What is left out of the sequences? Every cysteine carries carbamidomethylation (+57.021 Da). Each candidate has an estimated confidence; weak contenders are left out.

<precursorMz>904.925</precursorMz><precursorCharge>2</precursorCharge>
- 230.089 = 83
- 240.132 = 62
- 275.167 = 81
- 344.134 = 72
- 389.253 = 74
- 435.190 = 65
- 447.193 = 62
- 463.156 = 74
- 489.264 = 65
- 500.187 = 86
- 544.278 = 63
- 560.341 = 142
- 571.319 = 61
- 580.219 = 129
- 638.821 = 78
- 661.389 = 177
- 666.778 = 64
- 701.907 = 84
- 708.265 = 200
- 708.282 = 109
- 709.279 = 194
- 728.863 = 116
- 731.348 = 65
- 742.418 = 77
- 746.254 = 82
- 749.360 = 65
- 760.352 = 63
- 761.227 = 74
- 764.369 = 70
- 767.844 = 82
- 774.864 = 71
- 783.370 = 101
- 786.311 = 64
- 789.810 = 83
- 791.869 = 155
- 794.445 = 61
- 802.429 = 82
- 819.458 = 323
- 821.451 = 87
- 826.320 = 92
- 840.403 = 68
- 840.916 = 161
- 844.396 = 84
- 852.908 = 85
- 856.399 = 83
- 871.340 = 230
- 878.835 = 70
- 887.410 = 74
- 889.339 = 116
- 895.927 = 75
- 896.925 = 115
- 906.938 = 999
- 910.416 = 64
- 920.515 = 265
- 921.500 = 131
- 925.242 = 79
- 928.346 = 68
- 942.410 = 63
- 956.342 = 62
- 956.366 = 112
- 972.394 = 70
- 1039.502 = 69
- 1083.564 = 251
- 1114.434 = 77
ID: EPPCNQYTGTTTALQK (prob. 99%)
Modified residues: only the fixed ones | Formula: C76H121N21O28S | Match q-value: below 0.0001 | Taxon: Homo sapiens | Order not fixed by the main ion series: P3-Q6, G9-T10, T12-L14, Q15-K16
Fragment ions:
- 230.089 = 83 ?
- 240.132 = 62 ?
- 275.167 = 81 y2
- 344.134 = 72 ?
- 389.253 = 74 ?
- 435.190 = 65 ?
- 447.193 = 62 ?
- 463.156 = 74 ?
- 489.264 = 65 ?
- 500.187 = 86 internal PCNQ
- 544.278 = 63 ?
- 560.341 = 142 y5
- 571.319 = 61 ?
- 580.219 = 129 b5-H2O
- 638.821 = 78 ?
- 661.389 = 177 y6
- 666.778 = 64 ?
- 701.907 = 84 ?
- 708.265 = 200 ?
- 708.282 = 109 b6-H2O
- 709.279 = 194 ?
- 728.863 = 116 ?
- 731.348 = 65 ?
- 742.418 = 77 ?
- 746.254 = 82 ?
- 749.360 = 65 ?
- 760.352 = 63 ?
- 761.227 = 74 ?
- 764.369 = 70 ?
- 767.844 = 82 ?
- 774.864 = 71 ?
- 783.370 = 101 y14-NH3(2+)
- 786.311 = 64 ?
- 789.810 = 83 ?
- 791.869 = 155 y14(2+)
- 794.445 = 61 ?
- 802.429 = 82 y8-NH3
- 819.458 = 323 y8
- 821.451 = 87 ?
- 826.320 = 92 ?
- 840.403 = 68 y15(2+)
- 840.916 = 161 ?
- 844.396 = 84 ?
- 852.908 = 85 ?
- 856.399 = 83 ?
- 871.340 = 230 b7-H2O
- 878.835 = 70 ?
- 887.410 = 74 ?
- 889.339 = 116 b7
- 895.927 = 75 p-H2O(2+)
- 896.925 = 115 ?
- 906.938 = 999 ?
- 910.416 = 64 ?
- 920.515 = 265 y9
- 921.500 = 131 ?
- 925.242 = 79 ?
- 928.346 = 68 ?
- 942.410 = 63 ?
- 956.342 = 62 ?
- 956.366 = 112 ?
- 972.394 = 70 b8-H2O
- 1039.502 = 69 ?
- 1083.564 = 251 y10
- 1114.434 = 77 ?

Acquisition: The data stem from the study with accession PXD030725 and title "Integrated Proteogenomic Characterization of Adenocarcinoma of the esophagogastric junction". Material from Homo sapiens was analysed. Sample details: material: esophagogastric junction tissue. For digestion, trypsin was used. The measurements were made on autoflex.